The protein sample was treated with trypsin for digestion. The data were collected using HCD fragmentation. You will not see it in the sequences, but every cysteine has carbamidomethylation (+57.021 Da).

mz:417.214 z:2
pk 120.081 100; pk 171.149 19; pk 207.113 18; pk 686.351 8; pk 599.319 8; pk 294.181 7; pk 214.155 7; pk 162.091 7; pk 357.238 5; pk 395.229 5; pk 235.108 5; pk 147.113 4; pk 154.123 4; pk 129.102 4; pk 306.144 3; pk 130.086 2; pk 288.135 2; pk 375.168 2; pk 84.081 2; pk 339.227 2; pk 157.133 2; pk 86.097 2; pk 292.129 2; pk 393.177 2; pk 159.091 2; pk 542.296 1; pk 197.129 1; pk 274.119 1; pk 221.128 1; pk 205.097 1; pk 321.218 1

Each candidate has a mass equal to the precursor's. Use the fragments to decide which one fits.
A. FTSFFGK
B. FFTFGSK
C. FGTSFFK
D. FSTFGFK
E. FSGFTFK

E, FSGFTFK. Looking at matched b and y ions, we get 2 for A, 2 for B, 6 for C, 5 for D and 8 for E.

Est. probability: 99%
Fragment annotation: 84.081 -> imm K-NH3, 120.081 -> imm F, 129.102 -> y1-H2O, 130.086 -> y1-NH3, 147.113 -> y1, 205.097 -> internal-GF, 207.113 -> a2, 235.108 -> b2, 274.119 -> b3-H2O, 288.135 -> internal-GFT-H2O, 292.129 -> b3, 294.181 -> y2, 306.144 -> internal-GFT, 393.177 -> internal-SGFT, 395.229 -> y3, 542.296 -> y4, 599.319 -> y5, 686.351 -> y6